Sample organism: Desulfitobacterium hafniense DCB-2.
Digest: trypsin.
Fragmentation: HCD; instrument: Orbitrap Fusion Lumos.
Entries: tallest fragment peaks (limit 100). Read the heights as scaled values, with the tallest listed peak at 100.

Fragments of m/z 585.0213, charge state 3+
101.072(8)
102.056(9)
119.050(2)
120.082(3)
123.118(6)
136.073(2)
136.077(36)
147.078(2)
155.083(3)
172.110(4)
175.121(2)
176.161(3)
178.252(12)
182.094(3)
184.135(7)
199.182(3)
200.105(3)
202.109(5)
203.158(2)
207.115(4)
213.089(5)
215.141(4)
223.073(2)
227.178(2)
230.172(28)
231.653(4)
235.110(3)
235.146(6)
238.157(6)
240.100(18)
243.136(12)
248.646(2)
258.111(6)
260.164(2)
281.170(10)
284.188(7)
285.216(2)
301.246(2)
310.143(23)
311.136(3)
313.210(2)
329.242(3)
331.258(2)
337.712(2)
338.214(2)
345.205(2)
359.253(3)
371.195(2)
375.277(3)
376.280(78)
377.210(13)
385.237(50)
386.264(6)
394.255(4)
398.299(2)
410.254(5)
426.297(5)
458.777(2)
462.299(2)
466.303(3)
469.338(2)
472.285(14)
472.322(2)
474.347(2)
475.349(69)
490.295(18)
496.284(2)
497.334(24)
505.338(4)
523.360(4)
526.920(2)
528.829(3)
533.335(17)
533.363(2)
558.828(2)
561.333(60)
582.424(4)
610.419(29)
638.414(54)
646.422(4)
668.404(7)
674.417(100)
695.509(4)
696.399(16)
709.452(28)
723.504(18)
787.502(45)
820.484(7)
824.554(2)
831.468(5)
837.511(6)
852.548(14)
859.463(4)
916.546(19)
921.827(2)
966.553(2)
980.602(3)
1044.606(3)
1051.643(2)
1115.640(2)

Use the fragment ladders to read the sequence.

In neutral form, the 3+ precursor at m/z 585.0213 has a mass of 1752.042 Da.

y ions: C-terminus first, starting mass water plus a proton (19.018):
y1 376.280: +357.262 = K(+229.16)
y2 475.349: +99.069 = V
y3 638.414: +163.065 = Y
y4 709.452: +71.038 = A
y5 837.511: +128.059 = Q
y6 966.553: +129.042 = E
Delta (MH+ - last y): 786.50 = a gap that this step does not resolve

The b ladder begins at 1.007 (a proton) and is read from the N-terminus:
b1 377.210: +376.203 = M(+15.99) with the terminal +229.16
b2 490.295: +113.085 = L/I
b3 561.333: +71.038 = A
b4 674.417: +113.084 = L/I
b5 787.502: +113.085 = L/I
b6 916.546: +129.044 = E
b7 1044.606: +128.060 = Q
b8 1115.640: +71.034 = A
Final b -> MH+ less water: 619.40 = a gap that this step does not resolve

Matched peptide: [+229.1629]-M[+15.9949]LALLEQAYVK[+229.1629]. Calculated mass: 1752.026 Da. The steps do not tell L from I, so the letters chosen there are not shown by the ladders.

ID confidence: confident
Labelled peaks: 101.072 = imm Q | 102.056 = imm E | 136.077 = imm Y | 172.110 = int. QA-CO | 199.182 = int. LL-CO | 200.105 = int. QA | 207.115 = int. AY-CO | 215.141 = int. LE-CO | 227.178 = int. LL | 230.172 = whole tag | 235.110 = int. AY | 240.100 = int. EQ-H2O | 243.136 = int. LE | 258.111 = int. EQ | 359.253 = y1-NH3 | 371.195 = int. LEQ | 376.280 = y1 | 377.210 = b1 | 426.297 = b2-CH4SO | 462.299 = a2 | 472.285 = b2-H2O | 475.349 = y2 | 490.295 = b2 | 497.334 = b3-CH4SO | 533.335 = a3 | 561.333 = b3 | 610.419 = b4-CH4SO | 638.414 = y3 | 646.422 = a4 | 674.417 = b4 | 709.452 = y4 | 723.504 = b5-CH4SO | 787.502 = b5 | 820.484 = y5-NH3 | 837.511 = y5 | 852.548 = b6-CH4SO | 916.546 = b6 | 966.553 = y6 | 980.602 = b7-CH4SO | 1044.606 = b7 | 1051.643 = b8-CH4SO | 1115.640 = b8